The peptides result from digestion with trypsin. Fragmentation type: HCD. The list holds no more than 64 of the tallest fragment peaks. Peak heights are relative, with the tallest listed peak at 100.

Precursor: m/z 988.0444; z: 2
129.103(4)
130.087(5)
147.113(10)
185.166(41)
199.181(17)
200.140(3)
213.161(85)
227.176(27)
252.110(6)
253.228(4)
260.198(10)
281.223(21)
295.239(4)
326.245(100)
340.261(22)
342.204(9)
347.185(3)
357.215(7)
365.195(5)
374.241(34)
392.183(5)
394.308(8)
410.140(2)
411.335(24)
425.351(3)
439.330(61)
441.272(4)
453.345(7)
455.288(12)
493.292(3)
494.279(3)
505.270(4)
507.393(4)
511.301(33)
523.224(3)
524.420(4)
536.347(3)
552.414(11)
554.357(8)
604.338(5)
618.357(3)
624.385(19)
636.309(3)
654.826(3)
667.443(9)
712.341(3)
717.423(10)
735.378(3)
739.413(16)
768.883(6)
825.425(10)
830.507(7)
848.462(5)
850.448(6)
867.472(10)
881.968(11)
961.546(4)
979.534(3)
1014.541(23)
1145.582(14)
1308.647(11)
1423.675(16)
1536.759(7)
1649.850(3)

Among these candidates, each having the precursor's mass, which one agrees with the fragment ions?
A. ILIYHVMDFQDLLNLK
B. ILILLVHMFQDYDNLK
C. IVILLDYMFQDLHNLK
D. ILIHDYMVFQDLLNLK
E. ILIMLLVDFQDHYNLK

Best fit: C

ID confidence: secure, 99%
Fragment ions:
ion	m/z
y1-H2O	129.103
y1-NH3	130.087
y1	147.113
a2	185.166
int(IL-CO)	199.181
b2	213.161
int(IL)	227.176
int(HN)	252.110
y2	260.198
b3	326.245
int(ILL)	340.261
int(LLD)	342.204
y3-NH3	357.215
int(LHN)	365.195
y3	374.241
int(LDY)	392.183
int(DYM)	410.140
a4	411.335
b4	439.330
int(ILLD)	455.288
y4-H2O	493.292
y4-NH3	494.279
int(LLDY)	505.270
y4	511.301
int(LDYM)	523.224
a5	524.420
b5	552.414
y5	624.385
y10++	654.826
b6	667.443
y11++	712.341
y6	739.413
y12++	768.883
y13++	825.425
b7	830.507
y7-NH3	850.448
y7	867.472
y14++	881.968
b8	961.546
precursor-NH3++	979.534
y8	1014.541
y9	1145.582
y10	1308.647
y11	1423.675
y12	1536.759
y13	1649.850